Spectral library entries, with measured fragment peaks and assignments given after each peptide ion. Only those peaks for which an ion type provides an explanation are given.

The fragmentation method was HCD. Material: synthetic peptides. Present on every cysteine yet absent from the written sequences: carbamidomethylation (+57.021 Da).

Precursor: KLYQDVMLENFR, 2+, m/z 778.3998
136.08	0.16 imm(Y)
175.12	0.11 y(1)
214.19	0.05 a(2)
224.18	0.10 b(2)-H2O
225.16	0.07 b(2)-NH3
242.19	0.13 b(2)
292.13	0.12 internal-YQ
322.19	0.05 y(2)
377.26	0.06 a(3)
387.24	0.14 b(3)-H2O
405.25	0.12 b(3)
407.16	0.11 internal-YQD
419.20	0.05 y(3)-NH3
436.23	0.18 y(3)
506.23	0.04 internal-YQDV
516.28	0.04 b(4)-NH3
565.27	0.17 y(4)
631.31	0.05 b(5)-NH3
648.33	0.10 b(5)
678.36	0.26 y(5)
747.40	0.06 b(6)
769.40	0.05 precursor-H2O^2
769.89	0.13 precursor-NH3^2
809.40	0.50 y(6)
878.44	0.04 b(7)
908.46	0.50 y(7)
1023.49	0.71 y(8)
1133.54	0.04 y(9)-H2O
1134.53	0.13 y(9)-NH3
1151.55	0.55 y(9)
1297.59	0.04 y(10)-NH3
1314.61	1.00 y(10)
1427.70	0.40 y(11)
Match probability: 0.99

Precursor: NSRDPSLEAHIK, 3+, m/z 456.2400
110.07	0.35 imm(H)
129.10	0.23 y(1)-H2O
130.09	0.12 y(1)-NH3
147.11	0.18 y(1)
209.10	0.19 internal-AH
223.16	0.09 internal-HI-CO
251.15	0.17 internal-HI
260.20	0.21 y(2)
290.17	0.17 y(5)-H2O^2
320.14	0.19 internal-EAH-H2O
322.19	0.14 internal-AHI
338.15	0.48 internal-EAH
397.26	0.26 y(3)
447.76	0.11 y(8)^2
451.23	0.38 internal-LEAH
468.29	0.57 y(4)
473.21	0.67 b(4)
570.26	0.11 b(5)
579.32	0.23 y(5)-H2O
597.33	1.00 y(5)
626.84	0.24 y(11)^2
629.30	0.15 a(6)
639.28	0.51 b(6)-H2O
657.29	0.76 b(6)
710.42	0.50 y(6)
742.38	0.09 a(7)
770.38	0.16 b(7)
797.45	0.17 y(7)
Match probability: 0.99

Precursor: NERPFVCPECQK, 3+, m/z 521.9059
129.10	0.12 y(1)-H2O
133.04	0.41 imm(C(cam))
147.11	0.04 y(1)
216.10	0.03 a(2)
227.10	0.04 internal-PE
289.10	0.04 internal-CQ
331.15	0.18 y(5)^2
372.19	0.04 b(6)^2
387.13	0.11 internal-CPE
400.20	0.08 b(3)
411.17	0.07 y(6)^2
435.20	0.18 y(3)
515.19	0.06 internal-PECQ
546.23	0.04 y(4)-H2O
564.25	0.09 y(4)
616.32	0.08 a(5)
627.29	0.08 b(5)-NH3
644.31	0.43 b(5)
660.81	0.07 y(10)^2
661.30	1.00 y(5)
715.39	0.25 a(6)
725.33	0.05 y(11)^2
726.35	0.10 b(6)-NH3
743.38	0.54 b(6)
804.30	0.04 y(6)-NH3
821.33	0.15 y(6)
903.42	0.04 b(7)
Match probability: 0.99

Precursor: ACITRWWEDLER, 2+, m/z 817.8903
175.12	0.72 y(1)
204.08	0.07 a(2)
232.07	0.41 b(2)
287.13	0.10 y(2)-NH3
345.16	0.11 b(3)
417.24	0.99 y(3)
532.27	0.25 y(4)
602.31	0.17 b(5)
661.32	0.08 y(5)
702.35	0.08 y(10)^2
788.38	0.09 b(6)
809.38	0.29 precursor-NH3^2
847.39	0.24 y(6)
974.46	0.07 b(7)
1033.47	0.37 y(7)
1103.50	0.26 b(8)
1172.54	0.12 y(8)-NH3
1218.53	1.00 b(9)
1273.59	0.18 y(9)-NH3
1331.62	0.10 b(10)
1386.67	0.09 y(10)-NH3
1432.66	0.09 a(11)
1460.66	0.32 b(11)
Match probability: 0.99